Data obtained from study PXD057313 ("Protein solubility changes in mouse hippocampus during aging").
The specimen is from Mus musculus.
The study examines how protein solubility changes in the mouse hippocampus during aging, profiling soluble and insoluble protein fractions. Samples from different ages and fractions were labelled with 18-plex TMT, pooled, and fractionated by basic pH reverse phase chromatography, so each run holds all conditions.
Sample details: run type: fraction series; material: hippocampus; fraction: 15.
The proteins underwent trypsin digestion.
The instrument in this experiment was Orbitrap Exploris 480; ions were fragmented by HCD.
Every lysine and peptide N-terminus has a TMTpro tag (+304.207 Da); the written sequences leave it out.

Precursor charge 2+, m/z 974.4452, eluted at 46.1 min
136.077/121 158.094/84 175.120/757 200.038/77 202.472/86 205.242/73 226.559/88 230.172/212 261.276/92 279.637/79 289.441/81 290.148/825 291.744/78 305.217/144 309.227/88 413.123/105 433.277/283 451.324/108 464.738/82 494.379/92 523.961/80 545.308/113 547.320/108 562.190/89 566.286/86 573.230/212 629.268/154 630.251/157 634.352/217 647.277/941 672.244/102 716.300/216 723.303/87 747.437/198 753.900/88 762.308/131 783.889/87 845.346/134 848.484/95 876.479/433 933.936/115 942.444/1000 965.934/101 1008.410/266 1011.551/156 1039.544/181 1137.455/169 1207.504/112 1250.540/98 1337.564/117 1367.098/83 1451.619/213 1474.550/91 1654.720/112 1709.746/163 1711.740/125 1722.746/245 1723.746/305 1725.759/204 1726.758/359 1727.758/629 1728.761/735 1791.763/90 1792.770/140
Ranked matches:
1. QNSLEYM[+15.9949]DQNDDR	almost certain
Modified residues: oxidation on M7 | Chemical formula: C72[13C]7H123N21[15N]2O32S | Theoretical neutral mass: 1946.8601 Da | Share of listed intensity explained: 54% | From protein: Hepatic and glial cell adhesion molecule (Hepacam, Q640R3) | Residues: 278-290 | Taxon: Mus musculus | Measured neutral mass: 1946.876 Da
Fragment matches: {"y1": 175.120, "y2": 290.148, "y5": 647.277, "y6": 762.308, "b1": 433.277, "b2": 547.320, "b3": 634.352, "b4": 747.437, "b5": 876.479, "b6": 1039.544, "y1-NH3": 158.094, "y5-H2O": 629.268, "y5-NH3": 630.251, "y7-CH4SO": 845.346, "y8-CH4SO": 1008.410, "y9-CH4SO": 1137.455, "y10-CH4SO": 1250.540, "y11-CH4SO": 1337.564, "y12-CH4SO": 1451.619, "a5": 848.484, "a6": 1011.551, "precursor-CH4SO 2+": 942.444, "precursor-NH3 2+": 965.934, "imm Y": 136.077, "whole tag": 305.217}